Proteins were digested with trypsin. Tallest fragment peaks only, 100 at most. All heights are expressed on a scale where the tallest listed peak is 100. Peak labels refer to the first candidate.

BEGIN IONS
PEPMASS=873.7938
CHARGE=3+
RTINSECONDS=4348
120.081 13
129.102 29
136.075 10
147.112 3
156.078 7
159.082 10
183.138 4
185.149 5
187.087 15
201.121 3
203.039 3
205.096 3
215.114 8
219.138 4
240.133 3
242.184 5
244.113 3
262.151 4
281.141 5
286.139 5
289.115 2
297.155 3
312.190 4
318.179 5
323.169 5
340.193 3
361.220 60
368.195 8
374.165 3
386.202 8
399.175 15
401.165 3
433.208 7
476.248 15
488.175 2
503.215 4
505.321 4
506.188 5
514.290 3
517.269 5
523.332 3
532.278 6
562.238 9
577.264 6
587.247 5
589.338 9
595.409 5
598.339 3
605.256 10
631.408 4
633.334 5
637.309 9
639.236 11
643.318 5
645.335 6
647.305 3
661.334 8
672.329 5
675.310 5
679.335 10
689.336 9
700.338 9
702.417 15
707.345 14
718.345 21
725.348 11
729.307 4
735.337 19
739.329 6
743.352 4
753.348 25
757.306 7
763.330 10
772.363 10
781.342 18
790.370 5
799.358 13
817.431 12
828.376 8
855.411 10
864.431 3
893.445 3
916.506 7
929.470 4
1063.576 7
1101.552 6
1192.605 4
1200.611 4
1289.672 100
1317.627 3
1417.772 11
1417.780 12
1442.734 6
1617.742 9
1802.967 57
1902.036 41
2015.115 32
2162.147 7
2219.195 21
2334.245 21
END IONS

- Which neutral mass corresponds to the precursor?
  Multiplying (m/z − 1.00728) by 3 gives a neutral mass of 2618.360 Da.

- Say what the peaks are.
  120.081,F immonium
205.096,int(GF)
286.139,b3+
318.179,int(GFL)
361.220,y3+
401.165,b4+
433.208,int(DGFL)
476.248,y4+
577.264,a6+
587.247,b6-H2O+
589.338,y5+
605.256,b6+
645.335,y11++
700.338,b7-H2O+
702.417,y6+
718.345,b7+
817.431,y7+
893.445,b18-NH3++
916.506,y8+
1063.576,y9+
1192.605,y10+
1289.672,y11+
1417.772,y12+
1802.967,b18+
1902.036,y18+
2015.115,y19+
2162.147,y20+
2219.195,y21+
2334.245,y22+

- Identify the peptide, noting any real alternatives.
    ADVDGFLVGGASLKPEFVDIIN[+0.9840]SRV	0.99

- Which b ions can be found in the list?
  b3, b4, b6, b7 and b18.

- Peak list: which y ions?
  y3, y4, y5, y6, y7, y8, y9, y10, y11, y12, y18, y19, y20, y21 and y22.